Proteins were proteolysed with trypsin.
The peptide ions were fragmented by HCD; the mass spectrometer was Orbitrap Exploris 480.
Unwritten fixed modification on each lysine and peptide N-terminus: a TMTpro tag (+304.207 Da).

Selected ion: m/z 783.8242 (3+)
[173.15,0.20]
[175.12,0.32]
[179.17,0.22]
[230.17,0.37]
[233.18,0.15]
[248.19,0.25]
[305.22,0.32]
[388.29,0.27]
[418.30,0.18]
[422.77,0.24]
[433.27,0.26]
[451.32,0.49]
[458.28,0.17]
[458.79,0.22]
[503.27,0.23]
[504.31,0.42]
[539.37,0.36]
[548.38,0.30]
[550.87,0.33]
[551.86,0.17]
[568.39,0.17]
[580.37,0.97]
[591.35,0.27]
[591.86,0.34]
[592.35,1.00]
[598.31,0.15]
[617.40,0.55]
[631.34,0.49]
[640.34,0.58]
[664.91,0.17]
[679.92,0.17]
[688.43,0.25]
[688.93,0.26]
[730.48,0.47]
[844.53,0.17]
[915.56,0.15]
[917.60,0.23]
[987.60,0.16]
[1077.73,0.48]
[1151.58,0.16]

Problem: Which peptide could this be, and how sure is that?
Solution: QAIINAAASQPPKK - 0.99

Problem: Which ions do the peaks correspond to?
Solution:
- 305.22: whole tag
- 433.27: b1
- 451.32: y1
- 504.31: b2
- 539.37: y4++
- 617.40: b3
- 730.48: b4
- 844.53: b5
- 915.56: b6
- 1077.73: y4

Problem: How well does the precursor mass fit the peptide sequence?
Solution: m/z (calc) = 783.8193; error = +6.2 ppm.

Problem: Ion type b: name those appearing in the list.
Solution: b1, b2, b3, b4, b5 and b6.